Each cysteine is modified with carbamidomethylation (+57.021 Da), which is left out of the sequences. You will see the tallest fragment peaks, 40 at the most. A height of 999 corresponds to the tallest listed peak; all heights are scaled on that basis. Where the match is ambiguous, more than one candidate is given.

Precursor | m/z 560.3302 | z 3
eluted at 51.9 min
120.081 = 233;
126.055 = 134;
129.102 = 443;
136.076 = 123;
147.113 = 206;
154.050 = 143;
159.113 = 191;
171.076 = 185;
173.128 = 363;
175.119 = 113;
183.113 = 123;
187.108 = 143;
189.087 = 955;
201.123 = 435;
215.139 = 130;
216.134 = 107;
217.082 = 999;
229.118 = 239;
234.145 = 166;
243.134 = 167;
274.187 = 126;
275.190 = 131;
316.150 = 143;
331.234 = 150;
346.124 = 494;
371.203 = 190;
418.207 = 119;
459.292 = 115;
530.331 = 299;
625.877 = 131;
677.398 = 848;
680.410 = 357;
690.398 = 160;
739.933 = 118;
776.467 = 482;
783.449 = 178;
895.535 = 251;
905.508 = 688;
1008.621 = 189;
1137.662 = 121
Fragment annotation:
147.113: y1 +K
234.145: y2 +S
371.203: y3 +H
680.410: y6 +PIV
895.535: y8 +SK
1008.621: y9 +L
1137.662: y10 +E
625.877: y11 2+ +L
690.398: y12 2+ +E
739.933: y13 2+ +V
783.449: y14 2+ +S
201.123: b2 +LS
129.102: y1-H2O
216.134: y2-H2O
183.113: b2-H2O
173.128: a2
316.150: int SVE
ID: LSVELELSKPIVHSK
Confidence in the match: firm, 99%
Runners-up: n/a
Mods: none | Calculated mass: 1677.9665 Da | Intensity explained: 34% | Protein: Mismatch repair ATPase (MutS family) (Ferpe_0544, H9UAY9) | Precursor neutral mass: 1677.969 Da | Residues the ladder does not order: S8-K9, P10-V12
Probable second peptide in the scan: SEEVFAQALK (2+, m/z 561.30): b2 217.082, y3 331.234, b3 346.124, y4 459.292, y5 530.331, y6 677.398, y7 776.467, y8 905.508

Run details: The sample was sourced from Fervidobacterium pennivorans DSM 9078. Conditions of this sample: strain: DSM 9078; genome: CP003260. Protease for the digest: trypsin. The measurements were made on Orbitrap Exploris 480.